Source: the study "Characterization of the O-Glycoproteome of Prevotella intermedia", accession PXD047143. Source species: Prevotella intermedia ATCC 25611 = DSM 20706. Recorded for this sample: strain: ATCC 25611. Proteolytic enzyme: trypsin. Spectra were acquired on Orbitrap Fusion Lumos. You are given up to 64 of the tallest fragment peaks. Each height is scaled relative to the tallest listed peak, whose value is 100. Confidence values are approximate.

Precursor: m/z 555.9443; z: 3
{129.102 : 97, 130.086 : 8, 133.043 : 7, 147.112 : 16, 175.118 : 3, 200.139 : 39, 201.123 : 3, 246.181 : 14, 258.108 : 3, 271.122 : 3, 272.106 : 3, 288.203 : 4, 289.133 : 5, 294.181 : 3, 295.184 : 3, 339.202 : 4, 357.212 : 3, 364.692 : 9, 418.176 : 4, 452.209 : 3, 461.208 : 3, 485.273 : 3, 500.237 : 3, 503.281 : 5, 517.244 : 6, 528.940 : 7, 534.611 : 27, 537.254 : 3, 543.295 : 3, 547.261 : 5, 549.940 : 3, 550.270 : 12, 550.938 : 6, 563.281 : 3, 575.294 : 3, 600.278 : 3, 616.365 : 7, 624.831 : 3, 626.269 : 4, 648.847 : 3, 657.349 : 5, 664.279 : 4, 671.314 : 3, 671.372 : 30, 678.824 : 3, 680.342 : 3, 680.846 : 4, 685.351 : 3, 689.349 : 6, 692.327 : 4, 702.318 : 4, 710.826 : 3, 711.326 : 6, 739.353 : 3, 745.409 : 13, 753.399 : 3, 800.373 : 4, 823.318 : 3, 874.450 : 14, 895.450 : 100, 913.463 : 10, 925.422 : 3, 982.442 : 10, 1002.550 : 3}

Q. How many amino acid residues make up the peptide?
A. It contains 13 residues.

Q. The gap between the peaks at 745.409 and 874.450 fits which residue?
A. The gap comes to 129.041. The residue that fits is glutamate (E), residue mass 129.043.

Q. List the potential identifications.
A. C[+57.0215]KEVM[+15.9949]KEELQEVK - 99%

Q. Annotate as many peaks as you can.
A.
y1-H2O 129.102
parent-CH4SO+++ 534.611
y1 147.112
y7 874.450
y2 246.181
y6 745.409
parent-NH3+++ 550.270
y6-NH3++ 364.692
y1-NH3 130.086
y5 616.365
a1 133.043
y11++ 689.349
b4 517.244
b11++ isotope 711.326
y11-CH4SO++ 657.349
y4 503.281
b2 289.133
b3 418.176
b5 664.279
b11-NH3++ 702.318
y11-H2O++ isotope 680.846
y3-H2O 357.212
b11++ 710.826
y12++ 753.399
y9++ 575.294
parent-H2O+++ 549.940
y8 1002.550
y11-H2O++ 680.342
b2-H2O 271.122
b7-H2O++ 452.209
internal-EELQ 500.237
b2-NH3 272.106
y4-H2O 485.273
y10++ 624.831
y9-CH4SO++ 543.295
b5-CH4SO 600.278
b7++ 461.208